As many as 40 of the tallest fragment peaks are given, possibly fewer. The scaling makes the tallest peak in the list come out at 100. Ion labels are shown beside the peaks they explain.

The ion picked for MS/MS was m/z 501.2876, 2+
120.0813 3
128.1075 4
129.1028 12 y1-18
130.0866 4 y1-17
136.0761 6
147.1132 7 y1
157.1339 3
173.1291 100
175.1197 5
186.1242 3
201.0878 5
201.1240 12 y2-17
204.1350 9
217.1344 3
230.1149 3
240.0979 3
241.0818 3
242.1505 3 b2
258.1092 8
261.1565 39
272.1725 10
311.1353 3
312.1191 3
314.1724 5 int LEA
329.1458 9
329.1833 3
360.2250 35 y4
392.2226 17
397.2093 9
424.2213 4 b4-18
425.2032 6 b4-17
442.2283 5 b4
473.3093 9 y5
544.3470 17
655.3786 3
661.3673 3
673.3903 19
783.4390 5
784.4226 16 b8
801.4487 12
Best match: QLEASLAAAK
Probability correct: 95%
Next best: none close
PTMs: none | Error: +5.3 ppm | Explained intensity: 28% | Cleavages seen: 6 of 9 | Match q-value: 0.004 | Protein match: Lamin-B1 (LMNB1, P20700) | Protein positions: 172-181

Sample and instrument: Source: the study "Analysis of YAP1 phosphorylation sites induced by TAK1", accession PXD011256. Biological source: Homo sapiens. Sample conditions: strain: HEK293T; material: cells; genotype: Flag-YAP with HA-TAK1 overexpression; extract: anti-Flag immunoprecipitate (YAP). The proteins underwent trypsin digestion. Run on LTQ Orbitrap Elite, fragmented with HCD.